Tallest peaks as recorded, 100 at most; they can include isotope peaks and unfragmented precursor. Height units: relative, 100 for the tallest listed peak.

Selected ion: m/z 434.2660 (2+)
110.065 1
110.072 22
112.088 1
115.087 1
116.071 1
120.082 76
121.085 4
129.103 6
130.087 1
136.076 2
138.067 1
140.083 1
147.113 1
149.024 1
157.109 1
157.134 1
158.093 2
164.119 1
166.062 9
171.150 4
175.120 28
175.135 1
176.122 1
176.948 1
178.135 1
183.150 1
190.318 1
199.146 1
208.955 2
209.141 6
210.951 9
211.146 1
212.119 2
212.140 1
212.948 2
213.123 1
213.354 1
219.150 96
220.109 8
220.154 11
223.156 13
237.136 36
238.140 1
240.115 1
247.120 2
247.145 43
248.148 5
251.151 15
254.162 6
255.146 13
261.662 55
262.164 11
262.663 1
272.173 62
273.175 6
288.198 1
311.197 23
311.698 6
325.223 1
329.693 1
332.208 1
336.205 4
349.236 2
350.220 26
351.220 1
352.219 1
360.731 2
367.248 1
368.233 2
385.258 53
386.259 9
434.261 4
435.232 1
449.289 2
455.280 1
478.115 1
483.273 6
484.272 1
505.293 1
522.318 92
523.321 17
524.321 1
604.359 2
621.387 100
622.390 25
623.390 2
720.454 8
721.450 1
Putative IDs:
1. FVVHIPR: confident
PTMs: none
Formula: C42H66N12O8
Calculated mass: 866.5127 Da
Mass error: +5.5 ppm
Matched intensity: 93%
Fragment matches: 110.072 -> immonium H, 112.088 -> immonium R-NH3, 120.082 -> immonium F, 121.085 -> immonium F isotope, 157.109 -> y1-H2O, 158.093 -> y1-NH3, 171.150 -> internal VV-CO, 175.120 -> y1, 176.122 -> y1 isotope, 183.150 -> internal IP-CO, 199.146 -> internal VV, 209.141 -> internal VH-CO, 211.146 -> internal IP, 219.150 -> a2, 220.154 -> a2 isotope, 223.156 -> internal HI-CO, 237.136 -> internal VH, 238.140 -> internal VH isotope, 247.145 -> b2, 248.148 -> b2 isotope, 251.151 -> internal HI, 254.162 -> y2-H2O, 255.146 -> y2-NH3, 261.662 -> y4++, 262.164 -> y4++ isotope, 262.663 -> y4++ 2nd isotope, 272.173 -> y2, 273.175 -> y2 isotope, 311.197 -> y5++, 311.698 -> y5++ isotope, 336.205 -> internal VVH, 350.220 -> internal VHI, 351.220 -> internal VHI isotope, 352.219 -> y6-NH3++, 360.731 -> y6++, 367.248 -> y3-H2O, 368.233 -> y3-NH3, 385.258 -> y3, 386.259 -> y3 isotope, 449.289 -> internal VVHI, 455.280 -> a4, 483.273 -> b4, 484.272 -> b4 isotope, 505.293 -> y4-NH3, 522.318 -> y4, 523.321 -> y4 isotope, 524.321 -> y4 2nd isotope, 604.359 -> y5-NH3, 621.387 -> y5, 622.390 -> y5 isotope, 623.390 -> y5 2nd isotope, 720.454 -> y6

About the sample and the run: In terms of species, the sample is from Homo sapiens. The technique used to fragment the peptides was HCD.